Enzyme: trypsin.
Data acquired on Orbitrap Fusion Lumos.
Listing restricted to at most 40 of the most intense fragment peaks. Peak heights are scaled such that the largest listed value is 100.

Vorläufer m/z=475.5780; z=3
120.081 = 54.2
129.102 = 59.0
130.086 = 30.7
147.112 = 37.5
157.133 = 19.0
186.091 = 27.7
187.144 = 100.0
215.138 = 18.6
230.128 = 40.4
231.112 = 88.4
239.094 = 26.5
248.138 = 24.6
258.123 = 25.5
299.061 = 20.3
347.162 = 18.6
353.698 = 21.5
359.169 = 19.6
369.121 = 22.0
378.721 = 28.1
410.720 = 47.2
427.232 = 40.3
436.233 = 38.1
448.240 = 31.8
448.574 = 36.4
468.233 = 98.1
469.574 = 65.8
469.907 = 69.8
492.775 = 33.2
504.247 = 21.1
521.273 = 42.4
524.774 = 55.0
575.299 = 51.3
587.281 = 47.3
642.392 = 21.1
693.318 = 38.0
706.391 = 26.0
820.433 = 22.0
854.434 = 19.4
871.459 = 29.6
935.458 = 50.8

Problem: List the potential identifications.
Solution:
1. QFTIDNGKQM(+15.99)VK, probability 99%

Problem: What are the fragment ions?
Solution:
120.081: imm. F
129.102: y1-H2O
130.086: y1-NH3
147.112: y1
187.144: internal TI-CO
215.138: internal TI
248.138: a2
258.123: b2-H2O
353.698: y6^2
359.169: b3-H2O
378.721: y7-CH4SO^2
410.720: y7^2
436.233: y8-CH4SO^2
468.233: y8^2
469.574: precursor-H2O^3
469.907: precursor-H2O^3 M+1
492.775: y9-CH4SO^2
504.247: y4-NH3
521.273: y4
524.774: y9^2
575.299: y10^2
587.281: b5-H2O
642.392: y6-CH4SO
706.391: y6
820.433: y7
871.459: y8-CH4SO
935.458: y8

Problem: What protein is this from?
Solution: Dynein heavy chain (SS50377_13758, V6LR57), residues 3768 to 3779.